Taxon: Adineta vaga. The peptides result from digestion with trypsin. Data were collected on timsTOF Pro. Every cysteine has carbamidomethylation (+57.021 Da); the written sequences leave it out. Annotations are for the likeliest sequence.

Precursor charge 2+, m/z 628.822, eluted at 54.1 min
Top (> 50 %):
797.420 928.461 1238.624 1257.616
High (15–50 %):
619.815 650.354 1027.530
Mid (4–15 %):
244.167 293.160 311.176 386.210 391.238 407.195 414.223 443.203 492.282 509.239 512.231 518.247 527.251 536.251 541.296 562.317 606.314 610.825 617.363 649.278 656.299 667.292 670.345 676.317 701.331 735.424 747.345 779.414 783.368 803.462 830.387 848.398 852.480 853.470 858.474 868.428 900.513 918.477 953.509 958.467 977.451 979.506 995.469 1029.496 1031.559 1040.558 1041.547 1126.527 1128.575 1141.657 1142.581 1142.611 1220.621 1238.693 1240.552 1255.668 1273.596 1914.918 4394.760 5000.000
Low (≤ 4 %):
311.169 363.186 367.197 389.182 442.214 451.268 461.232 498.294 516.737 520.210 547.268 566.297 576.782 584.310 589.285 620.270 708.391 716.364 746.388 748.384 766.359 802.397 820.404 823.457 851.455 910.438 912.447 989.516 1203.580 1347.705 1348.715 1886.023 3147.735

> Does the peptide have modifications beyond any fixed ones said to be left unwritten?
None to report.

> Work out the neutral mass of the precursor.
Neutral mass: 1255.629 Da; formula: (m/z − 1.00728) × 2.

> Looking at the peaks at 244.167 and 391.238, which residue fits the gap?
The observed gap, 147.071, agrees with the residue mass of phenylalanine (F), 147.068.

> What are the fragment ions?
244.167 y2; 311.169 b3-H2O; 391.238 y3; 407.195 internal FSAT; 442.214 b4-H2O; 443.203 b4-NH3; 492.282 y4; 589.285 b5-H2O; 619.815 precursor-H2O(2+); 650.354 y6; 676.317 b6-H2O; 747.345 b7-H2O; 779.414 y7-H2O; 797.420 y7; 848.398 b8-H2O; 928.461 y8; 995.469 b9-H2O; 1027.530 y9; 1128.575 y10

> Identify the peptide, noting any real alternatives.
* QTVMFSATFPK 0.99

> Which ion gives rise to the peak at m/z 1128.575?
The annotation at m/z 1128.575 is y10, which stands for the last 10 residues (TVMFSATFPK), charge 1+.

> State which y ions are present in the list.
y2, y3, y4, y6, y7, y8, y9 and y10.

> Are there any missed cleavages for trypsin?
Count: 0.